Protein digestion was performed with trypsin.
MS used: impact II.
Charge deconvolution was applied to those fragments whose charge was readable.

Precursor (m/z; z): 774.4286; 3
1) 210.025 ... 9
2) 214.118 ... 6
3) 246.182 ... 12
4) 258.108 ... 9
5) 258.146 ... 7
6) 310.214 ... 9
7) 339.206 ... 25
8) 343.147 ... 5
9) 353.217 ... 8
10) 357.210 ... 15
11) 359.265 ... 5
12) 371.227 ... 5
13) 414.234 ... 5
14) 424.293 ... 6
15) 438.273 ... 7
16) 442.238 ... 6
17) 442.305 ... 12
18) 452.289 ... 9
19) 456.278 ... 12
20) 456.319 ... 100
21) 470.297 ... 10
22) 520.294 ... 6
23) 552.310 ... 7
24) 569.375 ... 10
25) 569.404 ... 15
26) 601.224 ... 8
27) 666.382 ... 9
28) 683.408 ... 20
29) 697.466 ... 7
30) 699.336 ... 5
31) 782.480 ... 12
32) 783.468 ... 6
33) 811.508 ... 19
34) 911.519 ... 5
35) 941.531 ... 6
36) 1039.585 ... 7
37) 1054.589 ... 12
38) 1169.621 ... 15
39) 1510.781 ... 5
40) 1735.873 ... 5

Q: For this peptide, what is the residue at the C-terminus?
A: Residue: lysine (K).

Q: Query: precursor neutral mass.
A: Applying (m/z − 1.00728) × 3 yields 2320.264 Da.

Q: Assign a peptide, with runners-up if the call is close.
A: VGLSIVNVEQIDNENQIPLVK (prob. 0.99)

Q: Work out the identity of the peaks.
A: 246.182 -> y_2 +VK; 359.265 -> y_3 +L; 456.319 -> y_4 +P; 569.404 -> y_5 +I; 697.466 -> y_6 +Q; 811.508 -> y_7 +N; 1054.589 -> y_9 +NE; 1169.621 -> y_10 +D; 357.210 -> b_4; 470.297 -> b_5 +I; 569.375 -> b_6 +V; 683.408 -> b_7 +N; 782.480 -> b_8 +V; 911.519 -> b_9 +E; 1039.585 -> b_10 +Q; 1510.781 -> b_14; 339.206 -> b_4-H2O; 452.289 -> b_5-H2O; 666.382 -> b_7-NH3; 1735.873 -> b_16-NH3; 442.305 -> a_5; 214.118 -> int VN; 258.108 -> int EQ; 258.146 -> int GLS; 310.214 -> int PLV; 371.227 -> int GLSI; 414.234 -> int SIVN

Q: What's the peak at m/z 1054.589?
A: m/z 1054.589 represents y_9, namely the last 9 residues (NENQIPLVK), charge 1+.

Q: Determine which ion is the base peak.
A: That's y_4 at m/z 456.319, in other words the last 4 residues (PLVK), charge 1+.

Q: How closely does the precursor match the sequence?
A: Error in ppm: +0.1 (calculated m/z 774.4286).

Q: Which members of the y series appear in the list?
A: y2, y3, y4, y5, y6, y7, y9 and y10.